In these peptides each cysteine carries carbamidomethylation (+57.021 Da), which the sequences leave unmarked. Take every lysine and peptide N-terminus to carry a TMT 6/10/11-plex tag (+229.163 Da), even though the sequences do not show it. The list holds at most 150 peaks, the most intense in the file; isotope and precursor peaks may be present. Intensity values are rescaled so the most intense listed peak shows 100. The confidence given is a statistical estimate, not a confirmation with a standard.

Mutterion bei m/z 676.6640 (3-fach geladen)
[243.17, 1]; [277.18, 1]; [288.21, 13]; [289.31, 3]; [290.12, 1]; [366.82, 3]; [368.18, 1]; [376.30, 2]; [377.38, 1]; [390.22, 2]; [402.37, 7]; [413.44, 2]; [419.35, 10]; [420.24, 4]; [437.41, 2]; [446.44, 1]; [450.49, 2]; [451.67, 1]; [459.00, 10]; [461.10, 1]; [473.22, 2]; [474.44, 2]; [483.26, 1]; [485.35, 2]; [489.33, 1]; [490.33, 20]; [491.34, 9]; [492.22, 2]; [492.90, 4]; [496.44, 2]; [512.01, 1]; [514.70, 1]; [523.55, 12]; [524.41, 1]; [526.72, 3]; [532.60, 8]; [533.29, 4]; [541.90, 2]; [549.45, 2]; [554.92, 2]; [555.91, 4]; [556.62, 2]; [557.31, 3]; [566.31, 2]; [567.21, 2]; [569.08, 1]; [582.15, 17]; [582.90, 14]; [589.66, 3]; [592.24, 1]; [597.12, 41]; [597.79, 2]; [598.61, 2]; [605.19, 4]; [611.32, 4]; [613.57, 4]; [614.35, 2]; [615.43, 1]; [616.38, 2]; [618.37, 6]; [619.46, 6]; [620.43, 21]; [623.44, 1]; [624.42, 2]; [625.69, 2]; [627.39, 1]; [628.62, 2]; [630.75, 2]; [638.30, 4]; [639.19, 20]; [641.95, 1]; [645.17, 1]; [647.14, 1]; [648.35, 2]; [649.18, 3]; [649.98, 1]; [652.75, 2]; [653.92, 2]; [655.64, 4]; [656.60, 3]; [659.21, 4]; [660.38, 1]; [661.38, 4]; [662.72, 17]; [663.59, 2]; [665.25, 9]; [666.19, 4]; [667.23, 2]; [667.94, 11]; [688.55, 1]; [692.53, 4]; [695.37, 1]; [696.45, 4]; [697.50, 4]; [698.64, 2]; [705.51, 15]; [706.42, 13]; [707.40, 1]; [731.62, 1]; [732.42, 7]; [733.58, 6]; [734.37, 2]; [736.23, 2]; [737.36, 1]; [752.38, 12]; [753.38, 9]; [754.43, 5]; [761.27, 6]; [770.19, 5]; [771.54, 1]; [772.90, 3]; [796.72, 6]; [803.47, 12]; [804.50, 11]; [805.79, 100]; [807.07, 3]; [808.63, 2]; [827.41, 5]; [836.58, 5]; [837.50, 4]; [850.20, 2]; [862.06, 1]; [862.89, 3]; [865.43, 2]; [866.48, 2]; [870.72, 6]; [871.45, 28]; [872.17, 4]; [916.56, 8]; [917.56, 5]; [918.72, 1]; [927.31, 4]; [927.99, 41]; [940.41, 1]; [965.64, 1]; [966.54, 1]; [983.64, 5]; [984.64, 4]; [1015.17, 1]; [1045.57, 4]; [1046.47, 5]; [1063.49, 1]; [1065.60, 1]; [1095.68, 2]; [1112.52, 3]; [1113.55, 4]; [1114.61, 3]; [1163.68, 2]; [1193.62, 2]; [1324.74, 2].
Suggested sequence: DTSGAAALEM(ox)MSQAMIR [very likely, 85%]
PTMs: oxidation on M10
Molecular formula: C79[13C]4H143N22[15N]O29S3
Calculated mass: 2026.9689 Da
Share of listed intensity explained: 37%
Backbone bonds with an ion: 12 of 16
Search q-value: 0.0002
Protein: RNA polymerase II-associated factor 1 homolog (PAF1, Q8N7H5)
Protein positions: 231-247
Organism: Homo sapiens
Measured neutral mass: 2026.970 Da
Order taken from the database: D1-S3, G4-A5, I16-R17
Peaks accounted for: y_2+ 288.21, y_3+ 419.35, b_8++ 459.00, y_4+ 490.33, b_9++ 523.55, b_3+ 533.29, b_10++ 597.12, y_5+ 618.37, b_5+ 661.38, b_11++ 662.72, y_6+ 705.51, b_6+ 732.42, b_7+ 803.47, b_14++ 805.79, y_7+ 836.58, b_8+ 916.56, b_8+ isotope 917.56, y_8+ 983.64, b_9+ 1045.57, y_9+ 1112.52

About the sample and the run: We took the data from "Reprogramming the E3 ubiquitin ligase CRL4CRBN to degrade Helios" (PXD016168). The sample analysed here came from Homo sapiens. Sample details: run type: fraction series; strain: Jurkat; material: cells; health: T-cell acute lymphoblastic leukemia cell line; time: 4 hours; tmt channels: vehicle (DMSO) x3, ALV1 1 µM, ALV2 1 µM; fraction: 17. The proteins were cleaved with trypsin. Acquisition: CID on Orbitrap Fusion Lumos. Fragment tolerance: 0.5 m/z.